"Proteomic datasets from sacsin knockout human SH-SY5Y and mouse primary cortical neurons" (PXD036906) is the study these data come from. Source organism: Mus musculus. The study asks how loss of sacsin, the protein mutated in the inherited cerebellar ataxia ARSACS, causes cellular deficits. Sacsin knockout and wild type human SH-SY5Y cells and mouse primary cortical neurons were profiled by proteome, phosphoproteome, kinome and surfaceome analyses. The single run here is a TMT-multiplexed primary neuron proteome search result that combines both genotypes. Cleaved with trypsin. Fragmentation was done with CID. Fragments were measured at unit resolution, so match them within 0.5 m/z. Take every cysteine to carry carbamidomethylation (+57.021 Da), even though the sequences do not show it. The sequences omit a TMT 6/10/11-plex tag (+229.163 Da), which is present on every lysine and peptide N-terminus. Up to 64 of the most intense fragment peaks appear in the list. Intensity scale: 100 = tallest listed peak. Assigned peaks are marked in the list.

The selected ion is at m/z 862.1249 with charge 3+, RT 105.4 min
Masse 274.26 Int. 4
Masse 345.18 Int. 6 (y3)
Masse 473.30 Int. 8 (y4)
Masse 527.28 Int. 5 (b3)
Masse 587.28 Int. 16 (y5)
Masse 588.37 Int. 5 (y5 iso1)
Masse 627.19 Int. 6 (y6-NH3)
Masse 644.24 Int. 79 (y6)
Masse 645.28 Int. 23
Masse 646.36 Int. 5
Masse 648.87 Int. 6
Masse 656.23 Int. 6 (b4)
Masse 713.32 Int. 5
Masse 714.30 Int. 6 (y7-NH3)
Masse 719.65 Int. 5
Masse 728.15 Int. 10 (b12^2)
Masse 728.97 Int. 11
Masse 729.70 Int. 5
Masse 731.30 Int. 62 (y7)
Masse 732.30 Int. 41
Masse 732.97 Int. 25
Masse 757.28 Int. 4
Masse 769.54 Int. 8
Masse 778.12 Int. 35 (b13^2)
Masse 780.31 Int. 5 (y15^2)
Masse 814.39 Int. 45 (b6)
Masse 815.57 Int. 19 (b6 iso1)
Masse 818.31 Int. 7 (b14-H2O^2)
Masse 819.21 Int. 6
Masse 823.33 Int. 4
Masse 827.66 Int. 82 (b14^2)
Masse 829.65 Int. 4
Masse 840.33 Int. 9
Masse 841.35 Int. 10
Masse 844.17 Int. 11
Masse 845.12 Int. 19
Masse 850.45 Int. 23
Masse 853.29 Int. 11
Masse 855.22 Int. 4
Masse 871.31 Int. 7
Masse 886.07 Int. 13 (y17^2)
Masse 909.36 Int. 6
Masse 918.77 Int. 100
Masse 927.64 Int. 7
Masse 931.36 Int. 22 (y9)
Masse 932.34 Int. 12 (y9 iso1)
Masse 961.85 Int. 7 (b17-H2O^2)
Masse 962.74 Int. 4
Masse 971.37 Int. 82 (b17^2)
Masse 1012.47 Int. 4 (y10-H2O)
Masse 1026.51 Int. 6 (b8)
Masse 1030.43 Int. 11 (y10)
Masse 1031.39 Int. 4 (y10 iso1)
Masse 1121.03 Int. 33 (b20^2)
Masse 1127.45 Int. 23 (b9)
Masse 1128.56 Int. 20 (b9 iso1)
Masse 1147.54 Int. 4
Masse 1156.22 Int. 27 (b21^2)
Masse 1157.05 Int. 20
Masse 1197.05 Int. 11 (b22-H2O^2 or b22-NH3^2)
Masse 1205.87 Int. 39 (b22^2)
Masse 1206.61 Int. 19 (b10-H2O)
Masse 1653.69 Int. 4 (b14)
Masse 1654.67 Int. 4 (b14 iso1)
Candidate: ALLEGTPDTPACVVSLSGNQAVR, near certain, 99%
Modifications: only the fixed ones; Molecular formula: C107[13C]4H187N30[15N]O37S; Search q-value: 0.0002; Observed mass: 2583.353 Da; Termini: one end was not made by the enzyme; Order not shown by the fragments: A1-L3, G5-T6, P7-D8, P10-C12, S15-L16